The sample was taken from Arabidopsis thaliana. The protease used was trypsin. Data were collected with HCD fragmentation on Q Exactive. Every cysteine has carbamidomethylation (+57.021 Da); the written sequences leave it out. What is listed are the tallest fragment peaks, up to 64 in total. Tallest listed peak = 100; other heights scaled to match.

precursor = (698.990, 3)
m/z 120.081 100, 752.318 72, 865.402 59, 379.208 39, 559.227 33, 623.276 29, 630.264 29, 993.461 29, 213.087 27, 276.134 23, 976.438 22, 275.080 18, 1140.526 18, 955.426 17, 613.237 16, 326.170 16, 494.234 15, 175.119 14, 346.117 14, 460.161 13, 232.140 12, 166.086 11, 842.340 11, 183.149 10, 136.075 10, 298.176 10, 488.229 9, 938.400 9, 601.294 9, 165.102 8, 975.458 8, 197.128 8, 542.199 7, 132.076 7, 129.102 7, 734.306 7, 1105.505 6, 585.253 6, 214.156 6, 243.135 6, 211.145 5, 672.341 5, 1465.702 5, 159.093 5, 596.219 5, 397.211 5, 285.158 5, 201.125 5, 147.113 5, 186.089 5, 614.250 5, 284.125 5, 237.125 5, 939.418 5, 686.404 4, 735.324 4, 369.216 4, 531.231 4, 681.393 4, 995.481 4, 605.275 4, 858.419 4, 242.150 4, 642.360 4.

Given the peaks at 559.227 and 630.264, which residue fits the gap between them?
Here the gap is 71.037, a match for alanine (A) with its residue mass of 71.037.

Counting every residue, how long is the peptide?
It has 18 residues.

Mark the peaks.
immonium F: 120.081
y1+: 175.119
internal AN: 186.089
internal PD: 213.087
internal QI-CO: 214.156
y2+: 232.140
internal QI: 242.150
internal IE: 243.135
b2+: 275.080
internal FQ: 276.134
internal APD: 284.125
internal PDI: 326.170
b3+: 346.117
y3+: 379.208
b4+: 460.161
y8-H2O++: 488.229
y4+: 494.234
a5+: 531.231
b5-NH3+: 542.199
b5+: 559.227
internal PDIFQ: 601.294
b6-NH3+: 613.237
y5+: 623.276
b6+: 630.264
y6-H2O+: 734.306
y6+: 752.318
b8+: 842.340
y7+: 865.402
b9-NH3+: 938.400
b9+: 955.426
y8-H2O+: 975.458
y8-NH3+: 976.438
y8+: 993.461
y9+: 1140.526
y12+: 1465.702

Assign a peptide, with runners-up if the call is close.
NCANVAPDIFQIEEDFGR, very high, 99%

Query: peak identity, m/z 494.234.
At m/z 494.234: y4+, corresponding to the last 4 residues (DFGR), charge 1+.

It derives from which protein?
(thale cress) hypothetical protein (AXX17_At2g40150, A0A178VN99), residues 173 to 190.